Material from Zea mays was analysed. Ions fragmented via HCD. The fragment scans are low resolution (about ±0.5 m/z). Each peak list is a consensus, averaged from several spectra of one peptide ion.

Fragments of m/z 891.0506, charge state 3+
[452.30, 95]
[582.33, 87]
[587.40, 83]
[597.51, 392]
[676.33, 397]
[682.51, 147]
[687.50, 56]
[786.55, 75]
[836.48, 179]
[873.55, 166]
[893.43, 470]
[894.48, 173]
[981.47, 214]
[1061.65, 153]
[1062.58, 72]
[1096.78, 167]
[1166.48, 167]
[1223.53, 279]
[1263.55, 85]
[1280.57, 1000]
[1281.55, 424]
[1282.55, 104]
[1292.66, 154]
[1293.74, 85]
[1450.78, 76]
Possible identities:
1. AALSHPAHEFC(cam)AVGGDASGC(cam)GGGGDGTR (0.90)
Mods: carbamidomethylation on C11 and carbamidomethylation on C20
Monoisotopic mass: 2670.1299 Da
Intensity explained: 76%
Residues the ladder does not order: A1-H5, P6-F10, D16-S18, G21-R28
What each peak is:
- y8, 676.33
- y9 +C(cam), 836.48
- y10 +G, 893.43
- y13 +DAS, 1166.48
- y14 +G, 1223.53
- y15 +G, 1280.57
- y17 +AV, 1450.78
- y23++, 1096.78
- b10, 1061.65
- b12 +C(cam)A, 1292.66
- y15-NH3, 1263.55
- b13-H2O++, 687.50
- a5, 452.30
- y10 iso1, 894.48
- b10 iso1, 1062.58
- y15 iso1, 1281.55
- b12 iso1, 1293.74